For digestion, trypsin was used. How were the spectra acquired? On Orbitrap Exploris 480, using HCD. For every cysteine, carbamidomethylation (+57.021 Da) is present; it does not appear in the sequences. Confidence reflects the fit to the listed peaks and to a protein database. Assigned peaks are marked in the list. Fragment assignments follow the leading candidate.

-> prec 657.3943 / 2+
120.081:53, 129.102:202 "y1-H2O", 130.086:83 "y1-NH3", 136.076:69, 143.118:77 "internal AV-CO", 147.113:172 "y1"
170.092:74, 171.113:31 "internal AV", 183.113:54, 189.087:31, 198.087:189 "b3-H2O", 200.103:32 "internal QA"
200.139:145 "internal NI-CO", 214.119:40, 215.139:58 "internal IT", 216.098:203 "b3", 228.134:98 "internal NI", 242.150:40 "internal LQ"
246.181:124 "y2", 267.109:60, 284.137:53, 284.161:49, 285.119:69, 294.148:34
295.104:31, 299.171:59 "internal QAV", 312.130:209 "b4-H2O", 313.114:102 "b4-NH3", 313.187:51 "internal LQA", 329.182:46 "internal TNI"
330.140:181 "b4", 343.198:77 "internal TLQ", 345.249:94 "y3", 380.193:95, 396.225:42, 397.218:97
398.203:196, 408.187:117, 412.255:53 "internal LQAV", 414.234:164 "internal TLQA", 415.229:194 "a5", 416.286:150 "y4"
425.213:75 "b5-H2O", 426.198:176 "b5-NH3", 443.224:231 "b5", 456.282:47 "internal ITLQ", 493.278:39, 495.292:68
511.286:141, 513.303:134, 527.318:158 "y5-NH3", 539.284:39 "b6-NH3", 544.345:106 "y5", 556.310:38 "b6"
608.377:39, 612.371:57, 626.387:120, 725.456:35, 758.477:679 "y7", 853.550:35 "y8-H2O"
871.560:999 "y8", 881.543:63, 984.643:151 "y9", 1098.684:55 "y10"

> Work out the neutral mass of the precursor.
Result 1312.774 Da; calc: (m/z − 1.00728) × 2.

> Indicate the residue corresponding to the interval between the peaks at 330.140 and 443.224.
A difference of 113.084 is observed; it matches leucine or isoleucine (L/I), residue mass 113.084.

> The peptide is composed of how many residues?
The peptide has 13 residues.

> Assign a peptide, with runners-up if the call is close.
1) GGTNIITLQAVVK, probability 99%

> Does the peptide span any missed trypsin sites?
None present.